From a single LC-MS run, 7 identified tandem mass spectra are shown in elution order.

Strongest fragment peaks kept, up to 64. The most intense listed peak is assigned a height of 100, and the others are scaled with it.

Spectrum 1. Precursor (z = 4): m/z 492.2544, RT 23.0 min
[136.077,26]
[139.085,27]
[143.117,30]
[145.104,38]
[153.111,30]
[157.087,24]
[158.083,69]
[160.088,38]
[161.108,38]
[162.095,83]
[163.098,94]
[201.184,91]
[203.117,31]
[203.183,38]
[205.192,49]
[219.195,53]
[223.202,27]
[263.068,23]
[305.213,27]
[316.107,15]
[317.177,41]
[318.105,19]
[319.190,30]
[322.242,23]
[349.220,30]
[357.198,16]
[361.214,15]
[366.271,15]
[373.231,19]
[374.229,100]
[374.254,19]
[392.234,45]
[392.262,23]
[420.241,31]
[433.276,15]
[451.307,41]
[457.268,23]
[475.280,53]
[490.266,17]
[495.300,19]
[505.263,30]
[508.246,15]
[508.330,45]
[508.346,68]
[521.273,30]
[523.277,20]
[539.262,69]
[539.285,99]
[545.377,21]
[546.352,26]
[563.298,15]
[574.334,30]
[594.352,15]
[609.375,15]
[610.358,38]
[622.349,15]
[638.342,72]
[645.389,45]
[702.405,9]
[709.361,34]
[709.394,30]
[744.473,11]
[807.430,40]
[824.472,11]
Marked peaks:
508.346 y2
539.285 b2
709.394 b4
505.263 y7-H2O^2
521.273 b2-H2O
645.389 b4-CH4SO
610.358 a3
Match: (itraq8)-SM(ox)VAVMDSDTTGK(itraq8) (90%)
Modifications: an iTRAQ 8-plex tag on the N-terminus, oxidation on M2 and an iTRAQ 8-plex tag on K13
Chemical formula: C67[13C]14H140N20[15N]2O29S2
Matched intensity: 15%
Cleavages seen: 3 of 12
Protein: EF-hand domain-containing protein (PCYOX1, A0ABI7ZTT2)
Organism: Felis catus
Order not shown by the fragments: S1-M2, V3-A4, V5-T11, G12-K13

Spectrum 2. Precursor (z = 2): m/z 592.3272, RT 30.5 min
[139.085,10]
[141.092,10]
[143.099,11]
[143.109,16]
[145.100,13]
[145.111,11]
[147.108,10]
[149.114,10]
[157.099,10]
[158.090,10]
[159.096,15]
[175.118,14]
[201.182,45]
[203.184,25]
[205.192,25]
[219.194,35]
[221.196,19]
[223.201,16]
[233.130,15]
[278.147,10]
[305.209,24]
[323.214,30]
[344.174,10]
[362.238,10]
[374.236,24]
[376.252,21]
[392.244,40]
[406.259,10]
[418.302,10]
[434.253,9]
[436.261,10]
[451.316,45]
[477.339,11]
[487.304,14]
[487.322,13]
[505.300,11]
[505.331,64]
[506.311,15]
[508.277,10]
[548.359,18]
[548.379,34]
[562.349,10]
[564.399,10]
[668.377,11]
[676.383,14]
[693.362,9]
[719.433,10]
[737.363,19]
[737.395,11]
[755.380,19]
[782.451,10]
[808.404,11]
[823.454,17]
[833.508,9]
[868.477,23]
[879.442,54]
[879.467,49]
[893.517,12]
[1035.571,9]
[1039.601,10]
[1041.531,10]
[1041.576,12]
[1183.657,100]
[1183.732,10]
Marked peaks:
175.118 y1
737.363 y5
808.404 y6
376.252 b1
676.383 b4
823.454 b5
158.090 y1-NH3
344.174 y2-NH3
305.209 intact tag
Match: (itraq8)-AATQFWR (90%)
Modifications: an iTRAQ 8-plex tag on the N-terminus
Chemical formula: C48[13C]7H82N15[15N]O13
Matched intensity: 12%
Cleavages seen: 5 of 6
Protein: Protein disulfide-isomerase (PDIA4, A0ABI8A4T8)
Organism: Felis catus
Order not shown by the fragments: T3-Q4

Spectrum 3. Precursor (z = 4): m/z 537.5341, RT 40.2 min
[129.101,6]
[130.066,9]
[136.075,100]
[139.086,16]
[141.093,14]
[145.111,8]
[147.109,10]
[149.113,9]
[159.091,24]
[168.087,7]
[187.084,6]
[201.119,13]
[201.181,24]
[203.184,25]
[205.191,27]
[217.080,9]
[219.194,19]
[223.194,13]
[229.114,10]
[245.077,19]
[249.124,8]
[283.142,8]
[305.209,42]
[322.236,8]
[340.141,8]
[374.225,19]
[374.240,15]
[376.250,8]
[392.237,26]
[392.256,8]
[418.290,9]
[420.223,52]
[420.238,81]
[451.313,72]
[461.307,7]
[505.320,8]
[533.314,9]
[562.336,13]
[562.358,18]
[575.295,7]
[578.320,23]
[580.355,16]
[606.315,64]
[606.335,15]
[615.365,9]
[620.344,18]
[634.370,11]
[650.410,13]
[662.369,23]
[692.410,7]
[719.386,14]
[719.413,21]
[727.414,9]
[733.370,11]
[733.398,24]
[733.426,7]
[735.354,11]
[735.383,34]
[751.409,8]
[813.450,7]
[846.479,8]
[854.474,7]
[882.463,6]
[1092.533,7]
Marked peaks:
451.313 y1
650.410 y3
392.237 b1
505.320 b2
620.344 b3
735.383 b4
1092.533 b7
562.358 y2-NH3
136.075 imm Y
305.209 intact tag
Match: (itraq8)-SIDDLEDELYAQK(itraq8) (99%)
Modifications: an iTRAQ 8-plex tag on the N-terminus and an iTRAQ 8-plex tag on K13
Chemical formula: C80[13C]14H151N21[15N]2O33
Matched intensity: 29%
Cleavages seen: 7 of 12
Protein: Tropomyosin 1 (TPM1, A0ABI7YWB5)
Organism: Felis catus
Order not shown by the fragments: L5-D7, E8-Y10, A11-Q12

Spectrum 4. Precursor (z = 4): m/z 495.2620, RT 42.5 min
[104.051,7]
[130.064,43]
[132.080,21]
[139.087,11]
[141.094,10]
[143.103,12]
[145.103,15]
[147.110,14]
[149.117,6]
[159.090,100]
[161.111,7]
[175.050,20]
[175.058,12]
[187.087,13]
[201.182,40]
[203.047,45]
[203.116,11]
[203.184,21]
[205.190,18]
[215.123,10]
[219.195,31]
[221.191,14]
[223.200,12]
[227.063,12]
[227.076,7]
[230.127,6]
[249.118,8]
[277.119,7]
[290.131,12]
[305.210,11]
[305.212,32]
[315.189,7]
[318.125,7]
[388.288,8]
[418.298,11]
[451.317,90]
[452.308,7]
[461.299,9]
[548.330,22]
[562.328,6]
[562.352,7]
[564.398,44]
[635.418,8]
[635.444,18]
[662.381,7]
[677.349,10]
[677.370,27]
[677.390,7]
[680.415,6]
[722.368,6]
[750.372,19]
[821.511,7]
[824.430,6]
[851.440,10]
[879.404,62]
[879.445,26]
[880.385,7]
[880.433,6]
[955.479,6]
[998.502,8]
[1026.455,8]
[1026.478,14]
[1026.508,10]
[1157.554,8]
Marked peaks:
451.317 y1
564.398 y2
635.444 y3
821.511 y4
203.047 b1
750.372 b3
879.404 b4
1026.478 b5
175.050 a1
722.368 a3
677.370 int(DK(itraq8)E)
104.051 imm M
159.090 imm W
305.210 intact tag
Match: (ac)-C(cam)DK(itraq8)EFMWALK(itraq8) (99%)
Modifications: acetylation on the N-terminus, carbamidomethylation on C1, an iTRAQ 8-plex tag on K3 and an iTRAQ 8-plex tag on K10
Chemical formula: C76[13C]14H140N20[15N]2O23S2
Matched intensity: 43%
Cleavages seen: 8 of 9
Protein: Myotrophin (MTPN, A0ABI7WJ49)
Organism: Felis catus
Order not shown by the fragments: D2-K3

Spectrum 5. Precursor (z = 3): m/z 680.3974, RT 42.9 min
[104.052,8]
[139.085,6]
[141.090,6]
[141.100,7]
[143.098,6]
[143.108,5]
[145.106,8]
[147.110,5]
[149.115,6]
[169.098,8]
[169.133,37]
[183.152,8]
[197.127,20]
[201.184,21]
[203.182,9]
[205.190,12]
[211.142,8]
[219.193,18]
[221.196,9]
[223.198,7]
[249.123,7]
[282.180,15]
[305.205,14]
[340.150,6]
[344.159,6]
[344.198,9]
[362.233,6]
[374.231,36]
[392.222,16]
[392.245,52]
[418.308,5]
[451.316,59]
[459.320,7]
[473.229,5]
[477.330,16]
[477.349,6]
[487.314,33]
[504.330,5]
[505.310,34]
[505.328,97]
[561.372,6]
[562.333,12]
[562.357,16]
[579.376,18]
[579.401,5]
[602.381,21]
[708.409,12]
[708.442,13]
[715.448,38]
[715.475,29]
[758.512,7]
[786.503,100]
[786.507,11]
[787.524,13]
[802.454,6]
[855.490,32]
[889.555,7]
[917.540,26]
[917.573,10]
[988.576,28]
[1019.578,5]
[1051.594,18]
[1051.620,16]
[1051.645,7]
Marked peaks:
451.316 y1
579.376 y2
708.409 y3
855.490 y4
1051.620 y6
392.245 b1
505.328 b2
602.381 b3
715.475 b4
786.503 b5
917.540 b6
988.576 b7
562.357 y2-NH3
487.314 b2-H2O
477.330 a2
758.512 a5
141.100 int(AP-CO)
169.098 int(AP)
169.133 int(PV-CO)
197.127 int(PV)
211.142 int(IP)
282.180 int(PLA)
344.198 int(PVF)
104.052 imm M
Match: (itraq8)-SIPLAMAPVFEQK(itraq8) (99%)
Modifications: an iTRAQ 8-plex tag on the N-terminus and an iTRAQ 8-plex tag on K13
Chemical formula: C80[13C]14H155N21[15N]2O24S
Matched intensity: 61%
Cleavages seen: 11 of 12
Protein: Coatomer subunit gamma (COPG2, A0ABI7WRT2)
Organism: Felis catus
Order not shown by the fragments: P8-V9

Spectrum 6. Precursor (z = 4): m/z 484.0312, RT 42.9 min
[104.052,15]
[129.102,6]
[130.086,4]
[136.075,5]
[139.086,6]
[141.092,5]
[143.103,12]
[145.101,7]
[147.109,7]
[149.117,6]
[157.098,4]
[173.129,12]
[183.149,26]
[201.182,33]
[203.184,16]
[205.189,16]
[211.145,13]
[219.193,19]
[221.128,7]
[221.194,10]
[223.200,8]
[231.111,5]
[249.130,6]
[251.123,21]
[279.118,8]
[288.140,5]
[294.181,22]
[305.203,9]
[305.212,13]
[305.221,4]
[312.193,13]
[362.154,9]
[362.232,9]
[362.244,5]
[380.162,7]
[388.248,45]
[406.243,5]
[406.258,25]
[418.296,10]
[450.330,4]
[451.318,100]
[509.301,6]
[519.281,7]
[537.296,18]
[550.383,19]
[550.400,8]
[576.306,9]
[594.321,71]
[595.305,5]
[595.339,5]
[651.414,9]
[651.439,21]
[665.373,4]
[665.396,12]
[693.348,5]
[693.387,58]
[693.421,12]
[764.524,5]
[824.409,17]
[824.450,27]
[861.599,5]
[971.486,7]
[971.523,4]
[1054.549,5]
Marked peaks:
451.318 y1
550.383 y2
651.439 y3
764.524 y4
406.258 b1
537.296 b2
594.321 b3
693.387 b4
971.486 b6
519.281 b2-H2O
576.306 b3-H2O
1054.549 b7-H2O
509.301 a2
665.396 a4
129.102 int(GV-CO)
157.098 int(GV)
183.149 int(PL-CO)
211.145 int(PL)
294.181 int(TPL-H2O)
312.193 int(TPL)
362.154 int(MFT-H2O)
380.162 int(MFT)
104.052 imm M
305.212 intact tag
Match: (itraq8)-TMGVMFTPLTVK(itraq8) (99%)
Modifications: an iTRAQ 8-plex tag on the N-terminus and an iTRAQ 8-plex tag on K12
Chemical formula: C74[13C]14H149N19[15N]2O22S2
Matched intensity: 54%
Cleavages seen: 9 of 11
Protein: Eukaryotic translation initiation factor 3 subunit F (EIF3F, A0ABI7ZN40)
Organism: Felis catus
Order not shown by the fragments: M5-F6, T7-P8

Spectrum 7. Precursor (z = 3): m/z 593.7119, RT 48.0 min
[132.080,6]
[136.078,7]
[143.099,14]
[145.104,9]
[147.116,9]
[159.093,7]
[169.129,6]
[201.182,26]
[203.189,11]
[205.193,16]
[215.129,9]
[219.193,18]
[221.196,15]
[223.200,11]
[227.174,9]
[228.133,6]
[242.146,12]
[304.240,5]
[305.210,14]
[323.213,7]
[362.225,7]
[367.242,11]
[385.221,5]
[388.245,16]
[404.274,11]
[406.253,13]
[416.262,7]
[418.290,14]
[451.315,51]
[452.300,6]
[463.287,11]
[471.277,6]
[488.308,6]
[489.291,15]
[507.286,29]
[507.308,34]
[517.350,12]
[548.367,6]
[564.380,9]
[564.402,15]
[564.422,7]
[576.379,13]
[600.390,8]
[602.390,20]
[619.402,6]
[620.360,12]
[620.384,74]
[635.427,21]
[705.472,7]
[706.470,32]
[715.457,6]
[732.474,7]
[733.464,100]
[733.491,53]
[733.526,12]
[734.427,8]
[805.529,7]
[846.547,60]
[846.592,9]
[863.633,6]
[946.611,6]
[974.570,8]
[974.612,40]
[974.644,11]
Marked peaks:
451.315 y1
564.402 y2
635.427 y3
706.470 y4
805.529 y5
406.253 b1
507.308 b2
620.384 b3
733.464 b4
846.547 b5
974.612 b6
489.291 b2-H2O
602.390 b3-H2O
715.457 b4-H2O
705.472 a4
946.611 a6
227.174 int(IL)
228.133 int(QV)
242.146 int(LQ)
305.210 intact tag
Match: (itraq8)-TTILLQVAALK(itraq8) (90%)
Modifications: an iTRAQ 8-plex tag on the N-terminus and an iTRAQ 8-plex tag on K11
Chemical formula: C68[13C]14H147N19[15N]2O21
Matched intensity: 53%
Cleavages seen: 10 of 10
Protein: Dedicator of cytokinesis 2 (DOCK2, A0ABI7Z8K3)
Organism: Felis catus
Order not shown by the fragments: none

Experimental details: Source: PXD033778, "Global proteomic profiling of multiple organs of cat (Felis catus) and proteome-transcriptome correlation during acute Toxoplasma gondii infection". This sample is of Felis catus origin. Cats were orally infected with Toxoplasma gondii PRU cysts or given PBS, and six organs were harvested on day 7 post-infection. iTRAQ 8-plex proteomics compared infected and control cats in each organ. The sample: time: 7 days post-infection. Proteins were cut into peptides with trypsin. The experiment used TripleTOF 5600 as its mass spectrometer.